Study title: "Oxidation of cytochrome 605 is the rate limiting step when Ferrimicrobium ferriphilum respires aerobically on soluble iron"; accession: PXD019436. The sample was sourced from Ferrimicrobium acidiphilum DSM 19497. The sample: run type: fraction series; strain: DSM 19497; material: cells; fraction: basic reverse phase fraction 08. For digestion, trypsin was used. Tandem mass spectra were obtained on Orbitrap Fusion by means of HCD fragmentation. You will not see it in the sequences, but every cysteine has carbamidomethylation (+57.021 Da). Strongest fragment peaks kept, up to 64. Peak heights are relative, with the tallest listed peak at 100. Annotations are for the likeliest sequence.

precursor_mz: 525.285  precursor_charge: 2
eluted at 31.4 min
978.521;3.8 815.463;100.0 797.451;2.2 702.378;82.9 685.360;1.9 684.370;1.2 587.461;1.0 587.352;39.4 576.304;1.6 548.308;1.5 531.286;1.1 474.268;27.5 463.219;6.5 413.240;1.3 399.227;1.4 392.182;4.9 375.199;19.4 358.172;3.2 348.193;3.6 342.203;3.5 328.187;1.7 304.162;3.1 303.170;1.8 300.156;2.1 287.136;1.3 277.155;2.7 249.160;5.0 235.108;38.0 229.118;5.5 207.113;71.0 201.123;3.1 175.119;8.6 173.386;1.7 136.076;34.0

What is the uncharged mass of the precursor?
1048.555 Da, calculated as (m/z − 1.00728) × 2.

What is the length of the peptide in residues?
Residues: 9.

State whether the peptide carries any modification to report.
No, nothing to report.

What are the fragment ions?
y1 +R (175.119) | y2 +E (304.162) | y3 +A (375.199) | y4 +V (474.268) | y5 +L (587.352) | y6 +D (702.378) | y7 +L (815.463) | y8 +Y (978.521) | b2 +AY (235.108) | b3 +L (348.193) | b4 +D (463.219) | b5 +L (576.304) | y2-NH3 (287.136) | y3-NH3 (358.172) | y6-H2O (684.370) | y7-H2O (797.451) | y7-H2O^2+ (399.227) | a2 (207.113) | a5 (548.308) | internal LD-CO (201.123) | internal LD (229.118) | internal YL-CO (249.160) | internal YL (277.155) | internal VAE (300.156) | internal DLV (328.187) | internal LDL (342.203) | internal YLD (392.182) | internal LVAE (413.240) | Imm-Y (136.076)

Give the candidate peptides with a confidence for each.
1) AYLDLVAER: very strong